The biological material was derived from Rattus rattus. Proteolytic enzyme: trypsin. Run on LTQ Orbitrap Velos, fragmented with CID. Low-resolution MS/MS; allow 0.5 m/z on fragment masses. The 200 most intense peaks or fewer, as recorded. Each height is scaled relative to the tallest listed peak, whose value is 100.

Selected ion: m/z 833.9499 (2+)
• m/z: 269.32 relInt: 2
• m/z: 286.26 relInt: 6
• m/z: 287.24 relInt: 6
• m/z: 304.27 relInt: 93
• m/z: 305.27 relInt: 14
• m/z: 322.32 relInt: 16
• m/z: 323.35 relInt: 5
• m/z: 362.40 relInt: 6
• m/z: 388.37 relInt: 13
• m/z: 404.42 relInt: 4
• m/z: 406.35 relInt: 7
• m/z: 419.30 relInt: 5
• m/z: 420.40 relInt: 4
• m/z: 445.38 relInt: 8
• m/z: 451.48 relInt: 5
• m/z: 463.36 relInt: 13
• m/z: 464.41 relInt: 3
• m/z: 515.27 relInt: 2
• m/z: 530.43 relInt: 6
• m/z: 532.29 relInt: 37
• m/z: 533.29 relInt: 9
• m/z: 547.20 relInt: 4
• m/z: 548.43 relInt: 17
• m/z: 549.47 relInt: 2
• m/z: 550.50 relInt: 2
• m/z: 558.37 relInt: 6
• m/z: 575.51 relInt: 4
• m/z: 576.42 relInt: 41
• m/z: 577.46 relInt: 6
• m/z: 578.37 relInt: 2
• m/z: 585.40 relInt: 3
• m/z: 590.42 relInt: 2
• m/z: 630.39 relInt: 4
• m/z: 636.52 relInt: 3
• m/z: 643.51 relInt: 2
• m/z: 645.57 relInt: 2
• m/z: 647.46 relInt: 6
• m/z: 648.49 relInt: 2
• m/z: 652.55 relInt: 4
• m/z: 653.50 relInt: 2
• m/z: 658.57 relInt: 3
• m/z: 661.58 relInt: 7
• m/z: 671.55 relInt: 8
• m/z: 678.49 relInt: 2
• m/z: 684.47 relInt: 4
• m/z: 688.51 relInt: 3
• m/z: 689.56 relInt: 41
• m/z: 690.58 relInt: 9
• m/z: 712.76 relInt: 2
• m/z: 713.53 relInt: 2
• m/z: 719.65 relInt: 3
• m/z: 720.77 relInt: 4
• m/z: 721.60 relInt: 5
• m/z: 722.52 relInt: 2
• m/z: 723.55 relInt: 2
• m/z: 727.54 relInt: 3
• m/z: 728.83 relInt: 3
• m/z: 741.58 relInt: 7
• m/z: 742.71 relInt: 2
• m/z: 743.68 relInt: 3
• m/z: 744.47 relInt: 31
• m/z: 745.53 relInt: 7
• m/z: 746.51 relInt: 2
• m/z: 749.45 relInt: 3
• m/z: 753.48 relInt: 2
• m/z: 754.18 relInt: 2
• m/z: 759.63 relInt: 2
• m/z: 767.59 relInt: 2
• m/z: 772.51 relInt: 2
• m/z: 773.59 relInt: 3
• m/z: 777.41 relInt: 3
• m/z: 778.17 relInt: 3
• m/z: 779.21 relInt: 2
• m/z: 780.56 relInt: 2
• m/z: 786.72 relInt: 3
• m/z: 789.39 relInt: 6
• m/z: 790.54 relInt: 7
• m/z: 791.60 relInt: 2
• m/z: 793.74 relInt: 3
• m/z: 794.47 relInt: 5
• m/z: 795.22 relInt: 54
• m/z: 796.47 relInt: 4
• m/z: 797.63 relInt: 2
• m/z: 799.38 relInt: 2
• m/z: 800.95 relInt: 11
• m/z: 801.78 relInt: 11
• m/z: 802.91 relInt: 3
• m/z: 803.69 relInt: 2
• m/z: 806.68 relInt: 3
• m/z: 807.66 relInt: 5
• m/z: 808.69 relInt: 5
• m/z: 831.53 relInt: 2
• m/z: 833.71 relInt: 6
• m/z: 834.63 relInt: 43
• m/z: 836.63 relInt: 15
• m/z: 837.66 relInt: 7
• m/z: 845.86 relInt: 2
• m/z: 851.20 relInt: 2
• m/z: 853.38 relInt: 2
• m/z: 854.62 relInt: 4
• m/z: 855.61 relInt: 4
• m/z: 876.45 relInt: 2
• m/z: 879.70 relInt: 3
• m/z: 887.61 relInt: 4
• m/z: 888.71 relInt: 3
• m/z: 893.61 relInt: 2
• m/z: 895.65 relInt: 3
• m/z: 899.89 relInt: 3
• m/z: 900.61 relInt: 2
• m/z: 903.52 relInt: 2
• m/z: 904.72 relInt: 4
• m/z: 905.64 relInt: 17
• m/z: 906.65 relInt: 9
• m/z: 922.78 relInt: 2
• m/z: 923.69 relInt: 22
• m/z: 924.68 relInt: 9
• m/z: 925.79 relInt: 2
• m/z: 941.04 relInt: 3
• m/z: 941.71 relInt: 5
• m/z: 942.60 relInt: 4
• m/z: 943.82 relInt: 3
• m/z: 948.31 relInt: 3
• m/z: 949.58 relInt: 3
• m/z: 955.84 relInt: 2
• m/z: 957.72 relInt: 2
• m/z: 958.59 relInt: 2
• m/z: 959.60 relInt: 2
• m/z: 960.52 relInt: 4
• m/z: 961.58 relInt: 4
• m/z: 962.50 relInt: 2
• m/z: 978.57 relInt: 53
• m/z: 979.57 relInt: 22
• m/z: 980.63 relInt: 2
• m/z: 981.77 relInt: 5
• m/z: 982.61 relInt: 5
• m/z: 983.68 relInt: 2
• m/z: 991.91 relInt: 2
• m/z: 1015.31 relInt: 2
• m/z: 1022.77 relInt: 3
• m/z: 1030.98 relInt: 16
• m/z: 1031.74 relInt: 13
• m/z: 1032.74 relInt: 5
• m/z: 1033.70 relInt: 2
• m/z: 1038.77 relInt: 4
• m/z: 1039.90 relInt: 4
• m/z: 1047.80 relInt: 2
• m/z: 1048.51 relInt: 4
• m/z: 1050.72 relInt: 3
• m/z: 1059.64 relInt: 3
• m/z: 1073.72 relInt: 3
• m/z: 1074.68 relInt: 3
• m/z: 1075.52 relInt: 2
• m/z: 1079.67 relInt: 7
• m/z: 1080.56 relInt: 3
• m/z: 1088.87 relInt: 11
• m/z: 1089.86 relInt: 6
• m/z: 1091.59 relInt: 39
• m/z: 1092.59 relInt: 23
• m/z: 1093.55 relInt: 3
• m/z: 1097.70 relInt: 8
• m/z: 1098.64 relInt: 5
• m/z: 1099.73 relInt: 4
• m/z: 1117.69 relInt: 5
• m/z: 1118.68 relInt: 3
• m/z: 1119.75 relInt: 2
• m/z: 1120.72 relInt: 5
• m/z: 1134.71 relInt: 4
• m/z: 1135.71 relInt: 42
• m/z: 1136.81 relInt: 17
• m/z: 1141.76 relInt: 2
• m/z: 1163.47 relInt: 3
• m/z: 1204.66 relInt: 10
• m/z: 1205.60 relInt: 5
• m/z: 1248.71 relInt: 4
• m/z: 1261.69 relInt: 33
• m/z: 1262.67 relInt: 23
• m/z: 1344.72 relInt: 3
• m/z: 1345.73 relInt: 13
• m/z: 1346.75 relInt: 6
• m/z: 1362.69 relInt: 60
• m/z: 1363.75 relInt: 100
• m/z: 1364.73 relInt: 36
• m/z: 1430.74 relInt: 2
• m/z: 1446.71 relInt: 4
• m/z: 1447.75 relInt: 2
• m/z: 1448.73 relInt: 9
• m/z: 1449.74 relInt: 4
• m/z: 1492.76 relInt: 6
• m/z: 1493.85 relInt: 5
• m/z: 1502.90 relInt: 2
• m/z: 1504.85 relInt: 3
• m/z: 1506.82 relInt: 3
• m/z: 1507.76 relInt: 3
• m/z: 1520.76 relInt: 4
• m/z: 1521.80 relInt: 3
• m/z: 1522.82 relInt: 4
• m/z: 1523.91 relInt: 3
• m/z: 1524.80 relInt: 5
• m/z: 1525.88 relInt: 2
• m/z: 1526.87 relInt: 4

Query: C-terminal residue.
R = arginine.

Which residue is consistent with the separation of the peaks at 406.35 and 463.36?
The gap comes to 57.01. The residue that fits is glycine (G), residue mass 57.02.

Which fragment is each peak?
304.27 = y2 +ER | 419.30 = y3 +D | 532.29 = y4 +I | 647.46 = y5 +D | 744.47 = y6 +P | 831.53 = y7 +S | 978.57 = y8 +F | 1091.59 = y9 +L | 1204.66 = y10 +L | 1261.69 = y11 +G | 406.35 = b1 +[+304.2054]-T | 463.36 = b2 +G | 576.42 = b3 +L | 689.56 = b4 +L | 836.63 = b5 +F | 923.69 = b6 +S | 1135.71 = b8 +PD | 1248.71 = b9 +I | 1363.75 = b10 +D | 286.26 = y2-H2O | 630.39 = y5-NH3 | 960.52 = y8-H2O | 445.38 = b2-H2O | 671.55 = b4-H2O | 905.64 = b6-H2O | 1117.69 = b8-H2O | 1345.73 = b10-H2O | 548.43 = a3 | 661.58 = a4 | 464.41 = b2 13C | 533.29 = y4 13C | 577.46 = b3 13C | 648.49 = y5 13C | 690.58 = b4 13C | 745.53 = y6 13C | 837.66 = b5 13C | 906.65 = b6-H2O 13C | 924.68 = b6 13C | 979.57 = y8 13C | 1092.59 = y9 13C | 1118.68 = b8-H2O 13C | 1136.81 = b8 13C | 1205.60 = y10 13C | 1262.67 = y11 13C | 1346.75 = b10-H2O 13C | 1364.73 = b10 13C

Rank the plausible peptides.
[+304.2054]-TGLLFSPDIDER
Probability correct: 0.99
Alternative assignments: -